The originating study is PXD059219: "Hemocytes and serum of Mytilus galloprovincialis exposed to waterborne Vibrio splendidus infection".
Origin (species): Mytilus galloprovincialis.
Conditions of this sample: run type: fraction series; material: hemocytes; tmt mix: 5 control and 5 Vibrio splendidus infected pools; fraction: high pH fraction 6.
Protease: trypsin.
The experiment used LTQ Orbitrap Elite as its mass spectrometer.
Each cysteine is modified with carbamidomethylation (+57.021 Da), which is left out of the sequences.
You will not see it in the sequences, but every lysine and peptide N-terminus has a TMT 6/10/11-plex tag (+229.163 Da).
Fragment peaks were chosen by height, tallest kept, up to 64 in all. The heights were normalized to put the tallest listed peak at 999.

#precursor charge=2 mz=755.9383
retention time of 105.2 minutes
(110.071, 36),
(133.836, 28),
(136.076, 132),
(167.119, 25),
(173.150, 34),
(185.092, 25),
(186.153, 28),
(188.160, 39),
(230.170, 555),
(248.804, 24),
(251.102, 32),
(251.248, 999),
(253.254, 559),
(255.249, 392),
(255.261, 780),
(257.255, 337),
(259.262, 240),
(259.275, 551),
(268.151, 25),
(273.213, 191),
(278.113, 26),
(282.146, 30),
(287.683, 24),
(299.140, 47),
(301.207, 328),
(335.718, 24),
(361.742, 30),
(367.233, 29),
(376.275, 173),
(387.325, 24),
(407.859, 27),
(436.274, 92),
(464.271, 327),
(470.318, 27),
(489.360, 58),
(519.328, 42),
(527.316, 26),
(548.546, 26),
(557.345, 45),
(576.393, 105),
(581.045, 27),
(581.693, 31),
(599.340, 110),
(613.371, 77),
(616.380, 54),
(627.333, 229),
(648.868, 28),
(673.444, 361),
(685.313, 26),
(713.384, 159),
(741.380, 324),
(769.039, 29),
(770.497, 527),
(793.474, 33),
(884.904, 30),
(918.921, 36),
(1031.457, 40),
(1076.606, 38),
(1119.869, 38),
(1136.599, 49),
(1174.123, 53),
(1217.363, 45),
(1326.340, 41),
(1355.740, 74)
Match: AYYNPPSLK, secure
Calculated mass: 1509.8597 Da; Precursor error: +1.5 ppm; Bonds covered: 8 of 8; From protein: PFL domain-containing protein (MGAL_10B084225, A0A8B6H7L8); Protein's organism: Mytilus galloprovincialis
Fragment ions: 136.076 is immonium Y, 230.170 is intact tag, 273.213 is a1, 282.146 is internal PPS, 301.207 is b1, 376.275 is y1, 436.274 is a2, 464.271 is b2, 489.360 is y2, 576.393 is y3, 599.340 is a3, 627.333 is b3, 673.444 is y4, 713.384 is a4, 741.380 is b4, 770.497 is y5